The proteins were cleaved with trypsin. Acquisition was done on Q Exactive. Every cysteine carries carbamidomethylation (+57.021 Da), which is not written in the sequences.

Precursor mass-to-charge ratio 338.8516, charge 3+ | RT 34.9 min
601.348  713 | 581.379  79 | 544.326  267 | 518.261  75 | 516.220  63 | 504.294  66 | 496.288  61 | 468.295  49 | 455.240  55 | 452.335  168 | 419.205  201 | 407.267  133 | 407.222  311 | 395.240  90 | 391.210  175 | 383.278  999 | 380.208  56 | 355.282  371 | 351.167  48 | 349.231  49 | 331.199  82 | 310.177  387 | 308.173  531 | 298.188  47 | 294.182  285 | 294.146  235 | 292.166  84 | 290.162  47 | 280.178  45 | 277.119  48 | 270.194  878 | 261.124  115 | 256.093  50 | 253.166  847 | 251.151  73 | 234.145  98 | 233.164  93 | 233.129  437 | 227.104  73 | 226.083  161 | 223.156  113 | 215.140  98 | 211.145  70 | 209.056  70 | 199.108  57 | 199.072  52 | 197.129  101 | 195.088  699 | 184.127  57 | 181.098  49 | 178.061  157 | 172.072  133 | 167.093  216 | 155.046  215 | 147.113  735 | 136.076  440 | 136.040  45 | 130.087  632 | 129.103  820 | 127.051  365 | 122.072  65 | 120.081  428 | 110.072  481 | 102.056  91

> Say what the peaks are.
129.103  y_1-H2O
147.113  y_1
601.348  y_5
130.087  y_1-NH3
308.173  int. LGH
110.072  Imm-H
120.081  Imm-F
294.182  y_2
544.326  y_4
155.046  b_2-NH3
172.072  b_2
407.267  y_3
102.056  Imm-E
455.240  int. GHIF

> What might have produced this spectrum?
GNELGHIFK
How sure: confident, 99%